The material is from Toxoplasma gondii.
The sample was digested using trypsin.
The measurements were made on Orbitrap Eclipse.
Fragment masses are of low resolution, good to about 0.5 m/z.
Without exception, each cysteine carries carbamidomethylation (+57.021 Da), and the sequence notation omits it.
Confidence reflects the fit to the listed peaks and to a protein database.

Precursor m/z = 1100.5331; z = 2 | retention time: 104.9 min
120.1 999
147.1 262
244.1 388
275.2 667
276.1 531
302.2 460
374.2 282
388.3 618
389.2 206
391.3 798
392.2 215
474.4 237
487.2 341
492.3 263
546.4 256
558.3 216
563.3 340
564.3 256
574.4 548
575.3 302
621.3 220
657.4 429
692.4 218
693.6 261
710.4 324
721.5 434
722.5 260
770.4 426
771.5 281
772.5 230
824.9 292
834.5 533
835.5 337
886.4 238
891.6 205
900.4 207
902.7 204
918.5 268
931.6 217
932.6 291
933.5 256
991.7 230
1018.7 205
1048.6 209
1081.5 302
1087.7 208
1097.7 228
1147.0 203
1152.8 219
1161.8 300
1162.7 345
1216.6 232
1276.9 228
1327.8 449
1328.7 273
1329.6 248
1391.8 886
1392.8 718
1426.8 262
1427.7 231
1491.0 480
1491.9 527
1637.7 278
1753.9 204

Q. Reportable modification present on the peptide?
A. Yes, namely oxidation on M14.

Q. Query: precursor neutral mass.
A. Neutral mass = 2 × (m/z − 1.00728) = 2199.052 Da.

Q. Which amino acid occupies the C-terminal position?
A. Lysine [K].

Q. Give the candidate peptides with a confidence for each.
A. ATFQDFVDDNNVLM[Oxidation]SVLGAK, 99%

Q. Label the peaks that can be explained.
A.
120.1  imm. F
1391.8  y13+
1392.8  y13+ 13C
275.2  y3+
388.3  y4+
574.4  y6+
834.5  y8+
1491.9  y14+ 13C
1491.0  y14+
302.2  b3-H2O+
721.5  y7+
487.2  y5+
563.3  b5+
835.5  y8+ 13C
710.4  b6+
1161.8  y11+
1637.7  y15+
147.1  y1+
722.5  y7+ 13C
546.4  b5-NH3+
1276.9  y12+
692.4  b6-H2O+
389.2  y4+ 13C

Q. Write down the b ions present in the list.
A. b5 and b6.

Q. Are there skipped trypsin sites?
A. None.